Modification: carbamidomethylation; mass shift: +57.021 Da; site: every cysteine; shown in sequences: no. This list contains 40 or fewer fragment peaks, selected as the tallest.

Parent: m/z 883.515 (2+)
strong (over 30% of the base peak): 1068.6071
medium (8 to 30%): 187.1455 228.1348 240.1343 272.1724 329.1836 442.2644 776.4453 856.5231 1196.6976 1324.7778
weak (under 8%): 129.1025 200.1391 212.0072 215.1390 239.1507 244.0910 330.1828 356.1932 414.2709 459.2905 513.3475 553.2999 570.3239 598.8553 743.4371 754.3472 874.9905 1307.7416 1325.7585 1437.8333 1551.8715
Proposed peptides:
1) TINLQKPDITELKPR | 0.99
Theoretical neutral mass: 1765.0098 Da
Intensity explained: 87%
Bond coverage: 9 of 14
Observed mass: 1765.015 Da
Peak assignments: a2+ = 187.15; internal IN-CO = 200.14; b2+ = 215.14; internal IN = 228.13; y2+ = 272.17; b3+ = 329.18; internal NLQ = 356.19; a4+ = 414.27; b4+ = 442.26; y4+ = 513.35; b5-NH3+ = 553.30; b5+ = 570.32; y10++ = 598.86; y6+ = 743.44; y13++ = 776.45; y7+ = 856.52; prec-NH3++ = 874.99; y9+ = 1068.61; y10+ = 1196.70; y11-NH3+ = 1307.74; y11+ = 1324.78; y12+ = 1437.83; y13+ = 1551.87

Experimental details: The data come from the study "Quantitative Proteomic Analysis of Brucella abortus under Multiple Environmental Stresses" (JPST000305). The sample was prepared from Brucella abortus. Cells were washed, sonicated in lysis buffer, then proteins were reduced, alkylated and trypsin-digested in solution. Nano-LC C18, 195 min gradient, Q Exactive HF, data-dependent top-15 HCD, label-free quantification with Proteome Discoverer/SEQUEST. Recorded for this sample: strain: 104-M; material: cells. Protein cleavage by trypsin.